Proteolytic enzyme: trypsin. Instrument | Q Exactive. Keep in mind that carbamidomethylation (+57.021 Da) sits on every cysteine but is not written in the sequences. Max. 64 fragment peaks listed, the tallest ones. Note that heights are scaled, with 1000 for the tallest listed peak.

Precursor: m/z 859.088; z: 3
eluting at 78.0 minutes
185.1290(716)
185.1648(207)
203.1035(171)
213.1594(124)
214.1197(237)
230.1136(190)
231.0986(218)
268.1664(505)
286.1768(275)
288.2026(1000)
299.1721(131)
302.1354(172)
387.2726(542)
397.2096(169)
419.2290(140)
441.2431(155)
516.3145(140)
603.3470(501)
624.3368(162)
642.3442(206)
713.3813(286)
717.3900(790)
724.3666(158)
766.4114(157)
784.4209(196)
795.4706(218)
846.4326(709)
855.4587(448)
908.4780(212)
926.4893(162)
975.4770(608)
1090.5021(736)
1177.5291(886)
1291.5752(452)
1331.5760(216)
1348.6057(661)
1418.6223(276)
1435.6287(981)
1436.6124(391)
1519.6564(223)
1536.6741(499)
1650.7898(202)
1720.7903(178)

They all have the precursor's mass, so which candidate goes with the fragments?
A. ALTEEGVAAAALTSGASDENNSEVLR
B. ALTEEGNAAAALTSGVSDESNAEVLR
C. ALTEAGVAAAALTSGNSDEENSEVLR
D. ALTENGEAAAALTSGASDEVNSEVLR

Answer C: ALTEAGVAAAALTSGNSDEENSEVLR.

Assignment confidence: confident, 99%
Fragment matches: {"288.20": "y2 +LR", "387.27": "y3 +V", "516.31": "y4 +E", "603.35": "y5 +S", "717.39": "y6 +N", "846.43": "y7 +E", "975.48": "y8 +E", "1090.50": "y9 +D", "1177.53": "y10 +S", "1291.58": "y11 +N", "1348.61": "y12 +G", "1435.63": "y13 +S", "1536.67": "y14 +T", "1720.79": "y16 +AL", "185.13": "b2 +AL", "286.18": "b3 +T", "642.34": "b7", "713.38": "b8 +A", "784.42": "b9 +A", "855.46": "b10 +A", "926.49": "b11 +A", "1331.58": "y12-17", "1418.62": "y13-17", "1519.66": "y14-17", "268.17": "b3-18", "397.21": "b4-18", "624.34": "b7-18", "766.41": "b9-18", "908.48": "b11-18", "185.16": "int VL-28", "203.10": "int TE-28", "213.16": "int VL", "214.12": "int AAA", "231.10": "int TE", "299.17": "int AGVA", "302.14": "int TEA"}